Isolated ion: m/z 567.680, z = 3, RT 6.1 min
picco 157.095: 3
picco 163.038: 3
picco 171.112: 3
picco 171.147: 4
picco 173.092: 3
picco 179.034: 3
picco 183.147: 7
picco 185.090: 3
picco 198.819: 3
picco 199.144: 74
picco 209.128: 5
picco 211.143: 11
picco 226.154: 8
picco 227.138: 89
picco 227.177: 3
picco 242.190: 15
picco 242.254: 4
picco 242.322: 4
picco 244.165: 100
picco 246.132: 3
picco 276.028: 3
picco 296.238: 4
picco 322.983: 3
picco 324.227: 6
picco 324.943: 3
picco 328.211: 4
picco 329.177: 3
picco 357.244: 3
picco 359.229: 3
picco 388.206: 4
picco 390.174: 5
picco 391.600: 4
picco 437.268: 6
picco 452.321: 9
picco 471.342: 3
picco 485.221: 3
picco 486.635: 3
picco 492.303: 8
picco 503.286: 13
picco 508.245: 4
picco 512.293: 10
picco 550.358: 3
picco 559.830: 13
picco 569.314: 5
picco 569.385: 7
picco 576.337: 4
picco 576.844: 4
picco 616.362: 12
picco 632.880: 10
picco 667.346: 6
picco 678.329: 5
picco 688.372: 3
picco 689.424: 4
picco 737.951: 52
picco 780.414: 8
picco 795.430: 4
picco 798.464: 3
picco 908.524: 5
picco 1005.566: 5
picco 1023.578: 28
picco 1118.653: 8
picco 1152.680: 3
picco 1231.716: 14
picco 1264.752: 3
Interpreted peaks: y2 (244.165); y3 (357.244); y7 (798.464); y9 (1023.578); y9^2 (512.293); y10^2 (576.337); y11 (1264.752); y11^2 (632.880); y12^2 (689.424); y13^2 (737.951); y13^3 (492.303); b2 (227.138); b4 (437.268); b5 (550.358); b11 (1231.716); b11^2 (616.362); y2-H2O (226.154); y4-H2O (452.321); y8-H2O (908.524); y9-H2O (1005.566); y9-H2O^2 (503.286); b2-H2O (209.128); a2 (199.144); int(SP-CO) (157.095); int(PI-CO) (183.147); int(SP) (185.090); int(PI) (211.143); int(PII) (324.227); y10^2+i (576.844)
Best match: [+26.0157]-LSPIIKPQNVDLIPK - 0.85
Mods: an acetaldehyde adduct on the N-terminus | Explained intensity: 76% | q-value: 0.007 | Protein: ABC transporter E family member 1, putative (PF3D7_1368200, Q8I6Z4) | Residues: 178-192 | Species: Plasmodium falciparum | Residues whose order the peaks leave open: L1-S2, P7-Q8, N9-D11, P14-K15

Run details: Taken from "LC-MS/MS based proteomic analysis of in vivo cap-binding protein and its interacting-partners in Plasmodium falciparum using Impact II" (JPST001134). The sample was taken from Plasmodium falciparum 3D7. Conditions of this sample: strain: 3D7. Enzyme used for proteolysis: trypsin. The experiment used impact II as its mass spectrometer.